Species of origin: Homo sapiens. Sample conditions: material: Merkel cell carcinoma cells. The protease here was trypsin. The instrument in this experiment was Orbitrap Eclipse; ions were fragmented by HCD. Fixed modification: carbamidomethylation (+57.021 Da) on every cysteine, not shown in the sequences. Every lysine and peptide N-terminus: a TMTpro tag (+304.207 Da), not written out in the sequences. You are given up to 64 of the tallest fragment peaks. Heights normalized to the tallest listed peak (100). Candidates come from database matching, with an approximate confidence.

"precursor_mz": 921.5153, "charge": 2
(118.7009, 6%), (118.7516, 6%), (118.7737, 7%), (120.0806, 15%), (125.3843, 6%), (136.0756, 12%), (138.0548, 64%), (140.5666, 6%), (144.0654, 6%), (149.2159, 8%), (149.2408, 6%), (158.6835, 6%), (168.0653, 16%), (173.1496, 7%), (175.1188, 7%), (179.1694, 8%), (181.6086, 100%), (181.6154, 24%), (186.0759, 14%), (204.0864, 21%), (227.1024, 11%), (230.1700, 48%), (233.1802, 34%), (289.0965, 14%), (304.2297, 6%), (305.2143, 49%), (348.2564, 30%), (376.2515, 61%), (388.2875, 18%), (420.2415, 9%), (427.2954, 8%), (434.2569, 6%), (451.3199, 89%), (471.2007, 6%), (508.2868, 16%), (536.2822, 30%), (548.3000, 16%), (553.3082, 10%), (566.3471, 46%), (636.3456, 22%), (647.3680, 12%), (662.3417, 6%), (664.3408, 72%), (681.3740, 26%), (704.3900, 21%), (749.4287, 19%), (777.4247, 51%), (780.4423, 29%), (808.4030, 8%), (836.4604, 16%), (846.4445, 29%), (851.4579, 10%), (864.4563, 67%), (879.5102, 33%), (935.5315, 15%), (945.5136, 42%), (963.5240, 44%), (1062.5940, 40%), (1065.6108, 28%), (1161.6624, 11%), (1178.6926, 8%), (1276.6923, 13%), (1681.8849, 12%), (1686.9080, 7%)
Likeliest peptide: ACQLSVVVDDK (0.99)
Modified residues: only the fixed ones; Calculated mass: 1841.0214 Da; Precursor error: -2.9 ppm; Explained intensity: 60%; Backbone bonds with an ion: 10 of 10; Protein: DNA (cytosine-5)-methyltransferase 1 (DNMT1, P26358); Position in protein: 1338-1348; Taxon: Homo sapiens; Precursor neutral mass: 1841.016 Da; Residues the ladder does not order: none
Fragment ions: 451.3199 y1 | 664.3408 b3 | 864.4563 b5 | 376.2515 b1 | 777.4247 b4 | 305.2143 tag ion | 566.3471 y2 | 963.5240 b6 | 945.5136 b6-H2O | 1062.5940 b7 | 879.5102 y5 | 348.2564 a1 | 536.2822 b2 | 780.4423 y4 | 846.4445 b5-H2O | 1065.6108 y7 | 681.3740 y3 | 636.3456 a3 | 749.4287 a4 | 508.2868 a2 | 836.4604 a5 | 935.5315 a6 | 289.0965 internal CQ | 1276.6923 b9 | 1161.6624 b8 | 1178.6926 y8